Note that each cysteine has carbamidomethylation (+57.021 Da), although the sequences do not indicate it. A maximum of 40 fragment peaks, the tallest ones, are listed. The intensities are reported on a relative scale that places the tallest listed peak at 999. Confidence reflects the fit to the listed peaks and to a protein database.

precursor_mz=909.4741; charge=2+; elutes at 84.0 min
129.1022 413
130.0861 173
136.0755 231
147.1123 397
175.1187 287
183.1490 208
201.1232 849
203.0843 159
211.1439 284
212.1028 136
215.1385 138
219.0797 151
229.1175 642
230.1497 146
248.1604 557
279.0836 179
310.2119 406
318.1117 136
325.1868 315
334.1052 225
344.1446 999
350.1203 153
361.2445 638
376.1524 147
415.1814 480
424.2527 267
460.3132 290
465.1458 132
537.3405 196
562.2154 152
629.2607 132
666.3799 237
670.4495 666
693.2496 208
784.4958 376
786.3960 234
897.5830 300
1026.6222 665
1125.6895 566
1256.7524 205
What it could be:
- DLDAM[Oxidation]MVEINPLVITK - 0.80
- DLDAMM[Oxidation]VEINPLVITK - 0.20
These differ only in where the modification sits.
What each peak is, taking the likeliest candidate: b3 = 344.1446; a2 = 201.1232; y6 = 670.4495; y9 = 1026.6222; b2 = 229.1175; y3 = 361.2445; y10 = 1125.6895; y2 = 248.1604; b4 = 415.1814; y1-H2O = 129.1022; internal-PLV = 310.2119; y1 = 147.1123; y7 = 784.4958; internal-INP = 325.1868; y8 = 897.5830; y4 = 460.3132; internal-PL = 211.1439; internal-NPLV = 424.2527; internal-DAM[Oxidation] = 334.1052; internal-PL-CO = 183.1490; b6 = 693.2496; internal-M[Oxidation]M = 279.0836; y1-NH3 = 130.0861; internal-AM[Oxidation]M = 350.1203; b5 = 562.2154; internal-AM[Oxidation] = 219.0797; y2-H2O = 230.1497; internal-IT = 215.1385; internal-NP = 212.1028; internal-DAM[Oxidation]M = 465.1458; b6-CH4SO = 629.2607

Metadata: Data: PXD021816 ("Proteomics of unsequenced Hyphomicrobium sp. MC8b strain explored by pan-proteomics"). Source organism: Hyphomicrobium sp. MC8b. Sample conditions: strain: MC8b; material: cells; medium: mineral minimal medium; time: exponential phase; genome: PRJEB40967. Digestion was done with trypsin. Instrument used: Q Exactive HF.